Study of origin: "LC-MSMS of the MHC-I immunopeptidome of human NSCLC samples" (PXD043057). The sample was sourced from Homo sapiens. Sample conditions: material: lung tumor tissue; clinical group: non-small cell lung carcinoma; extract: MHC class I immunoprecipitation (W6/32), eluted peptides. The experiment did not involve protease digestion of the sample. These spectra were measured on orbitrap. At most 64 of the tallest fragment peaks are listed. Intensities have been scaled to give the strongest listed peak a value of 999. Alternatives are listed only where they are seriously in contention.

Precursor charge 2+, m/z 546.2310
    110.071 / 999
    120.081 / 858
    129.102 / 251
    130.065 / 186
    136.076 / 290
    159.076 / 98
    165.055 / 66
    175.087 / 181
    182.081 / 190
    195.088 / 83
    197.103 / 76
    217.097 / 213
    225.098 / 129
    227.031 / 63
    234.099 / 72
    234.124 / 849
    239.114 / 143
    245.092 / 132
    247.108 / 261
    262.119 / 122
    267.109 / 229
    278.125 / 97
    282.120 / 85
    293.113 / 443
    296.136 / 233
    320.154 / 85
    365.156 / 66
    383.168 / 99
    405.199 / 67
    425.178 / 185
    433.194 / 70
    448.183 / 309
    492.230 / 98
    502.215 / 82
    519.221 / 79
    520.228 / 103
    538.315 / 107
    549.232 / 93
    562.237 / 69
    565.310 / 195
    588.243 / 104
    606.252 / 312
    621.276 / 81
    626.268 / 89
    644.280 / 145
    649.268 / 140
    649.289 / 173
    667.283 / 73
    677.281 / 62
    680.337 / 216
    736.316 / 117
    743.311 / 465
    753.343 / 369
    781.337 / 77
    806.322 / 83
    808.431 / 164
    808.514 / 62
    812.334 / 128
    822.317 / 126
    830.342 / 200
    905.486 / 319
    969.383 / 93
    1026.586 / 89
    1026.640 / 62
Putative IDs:
1. NFSHGTHEY | 99%
PTMs: none
Elemental formula: C48H62N14O16
Theoretical neutral mass: 1090.4468 Da
Precursor error: +0.6 ppm
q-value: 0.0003
Source protein: Pyruvate kinase PKM (PKM, P14618)
Position in protein: 75-83
Order not shown by the fragments: N1-F2
Identified fragments:
110.071: H immonium
120.081: F immonium
136.076: Y immonium
159.076: int GT
182.081: y1+
195.088: int HG
197.103: int SH-CO
225.098: int SH
234.124: a2+
239.114: int TH
245.092: b2-NH3+
262.119: b2+
267.109: int HE
278.125: int HGT-H2O
282.120: int SHG
293.113: y2-H2O+
296.136: int HGT
383.168: int SHGT
425.178: int GTHE
433.194: int HGTH
448.183: y3+
549.232: y4+
588.243: y5-H2O+
606.252: y5+
626.268: b6-H2O+
644.280: b6+
743.311: y6+
753.343: a7+
781.337: b7+
812.334: y7-H2O+
830.342: y7+